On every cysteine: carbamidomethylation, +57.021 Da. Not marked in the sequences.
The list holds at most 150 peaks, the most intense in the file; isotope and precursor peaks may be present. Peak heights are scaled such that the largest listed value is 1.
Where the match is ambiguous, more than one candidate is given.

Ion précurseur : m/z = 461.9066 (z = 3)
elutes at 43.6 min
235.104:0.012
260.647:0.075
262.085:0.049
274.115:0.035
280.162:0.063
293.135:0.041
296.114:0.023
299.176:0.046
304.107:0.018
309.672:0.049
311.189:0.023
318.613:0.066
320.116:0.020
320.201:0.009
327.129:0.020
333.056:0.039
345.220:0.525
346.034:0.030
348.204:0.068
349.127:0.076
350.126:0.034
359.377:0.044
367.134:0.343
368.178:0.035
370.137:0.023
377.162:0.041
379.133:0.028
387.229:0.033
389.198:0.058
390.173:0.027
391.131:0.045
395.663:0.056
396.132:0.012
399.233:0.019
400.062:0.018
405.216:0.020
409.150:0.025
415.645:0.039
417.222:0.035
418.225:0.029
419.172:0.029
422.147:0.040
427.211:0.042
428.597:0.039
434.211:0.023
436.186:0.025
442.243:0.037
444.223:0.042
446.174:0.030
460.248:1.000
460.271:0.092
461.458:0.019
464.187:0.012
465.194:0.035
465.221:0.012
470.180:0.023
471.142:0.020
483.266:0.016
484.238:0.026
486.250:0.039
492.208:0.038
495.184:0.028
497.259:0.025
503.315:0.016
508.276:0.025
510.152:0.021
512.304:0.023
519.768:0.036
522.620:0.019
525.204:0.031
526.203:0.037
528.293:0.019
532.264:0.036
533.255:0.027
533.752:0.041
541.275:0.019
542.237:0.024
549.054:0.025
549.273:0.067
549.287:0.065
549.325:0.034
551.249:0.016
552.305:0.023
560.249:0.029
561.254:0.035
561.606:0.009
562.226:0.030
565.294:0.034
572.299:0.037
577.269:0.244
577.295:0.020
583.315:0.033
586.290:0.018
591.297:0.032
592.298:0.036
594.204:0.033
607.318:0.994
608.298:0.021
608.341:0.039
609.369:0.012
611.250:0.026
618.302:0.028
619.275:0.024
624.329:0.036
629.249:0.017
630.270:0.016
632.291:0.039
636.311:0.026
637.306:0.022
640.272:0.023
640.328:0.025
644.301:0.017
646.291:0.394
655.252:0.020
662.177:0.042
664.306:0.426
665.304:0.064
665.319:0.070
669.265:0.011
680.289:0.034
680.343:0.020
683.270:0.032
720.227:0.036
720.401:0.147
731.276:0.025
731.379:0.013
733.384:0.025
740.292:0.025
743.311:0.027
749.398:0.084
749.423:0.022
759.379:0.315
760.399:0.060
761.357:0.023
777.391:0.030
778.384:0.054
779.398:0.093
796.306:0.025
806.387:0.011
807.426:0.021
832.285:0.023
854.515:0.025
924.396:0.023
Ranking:
1. DNHPLSLFDGLR (prob. 0.99)
Modifications: none
Chemical formula: C61H94N18O19
Calculated monoisotopic mass: 1382.6943 Da
Error: +2.7 ppm
Intensity explained: 56%
Organism: Caulobacter vibrioides
Specificity: one end was not made by the enzyme
Residues whose order the peaks leave open: D1-H3, G10-R12
Interpreted peaks:
y3	345.220
int HPL	348.204
b3-H2O	349.127
b3	367.134
b7++	389.198
y4-H2O	442.243
b4-H2O	446.174
y4	460.248
b4	464.187
a5	549.273
b5-NH3	560.249
b5	577.269
y5	607.318
a6	636.311
b6-H2O	646.291
b6	664.306
b6 isotope	665.304
y6	720.401
b7-H2O	759.379
b7	777.391
y7	807.426

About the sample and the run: Sample source (organism): Caulobacter vibrioides NA1000. The sample: strain: NA1000; medium: PYE. Cleaved with trypsin. MS/MS acquired on timsTOF Pro.